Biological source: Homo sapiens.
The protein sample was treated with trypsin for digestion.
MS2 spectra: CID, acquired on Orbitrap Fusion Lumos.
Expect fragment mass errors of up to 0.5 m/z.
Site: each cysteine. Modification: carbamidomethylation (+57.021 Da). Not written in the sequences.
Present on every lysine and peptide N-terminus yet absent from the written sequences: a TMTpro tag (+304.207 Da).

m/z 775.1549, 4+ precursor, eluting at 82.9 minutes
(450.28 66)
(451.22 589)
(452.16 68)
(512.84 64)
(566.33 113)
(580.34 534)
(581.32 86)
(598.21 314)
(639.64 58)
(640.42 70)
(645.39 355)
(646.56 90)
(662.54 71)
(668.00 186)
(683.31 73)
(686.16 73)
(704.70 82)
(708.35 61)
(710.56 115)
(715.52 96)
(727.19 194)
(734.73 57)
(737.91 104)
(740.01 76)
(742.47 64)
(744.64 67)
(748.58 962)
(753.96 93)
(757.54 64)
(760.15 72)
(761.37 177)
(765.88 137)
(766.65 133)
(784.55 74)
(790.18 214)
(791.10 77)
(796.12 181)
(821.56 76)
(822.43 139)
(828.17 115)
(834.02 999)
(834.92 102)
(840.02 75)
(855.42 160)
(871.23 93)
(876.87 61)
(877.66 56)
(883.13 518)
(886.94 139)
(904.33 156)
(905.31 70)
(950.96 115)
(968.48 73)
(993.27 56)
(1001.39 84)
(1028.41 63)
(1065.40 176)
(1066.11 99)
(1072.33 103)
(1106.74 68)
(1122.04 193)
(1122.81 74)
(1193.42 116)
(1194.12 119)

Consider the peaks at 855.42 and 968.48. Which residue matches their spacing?
The distance between the peaks is 113.06, which fits the residue mass of leucine or isoleucine (L/I), 113.08.

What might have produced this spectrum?
RAGGANSNVFSMFEQTQIQEFK
P(correct): 0.99

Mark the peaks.
451.22	y1
598.21	y2
727.19	y3
855.42	y4
968.48	y5
566.33	b9^2
683.31	b11^2
748.58	b12^2
822.43	b13^2
886.94	b14^2
950.96	b15^2
1001.39	b16^2
1065.40	b17^2
1122.04	b18^2
580.34	y2-H2O
452.16	y1+i
581.32	y2-H2O+i

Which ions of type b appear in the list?
b9, b11, b12, b13, b14, b15, b16, b17 and b18.

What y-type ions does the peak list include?
y1, y2, y3, y4 and y5.

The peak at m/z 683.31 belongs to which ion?
For m/z 683.31, the assignment is b11^2: the first 11 residues (RAGGANSNVFS), charge 2+.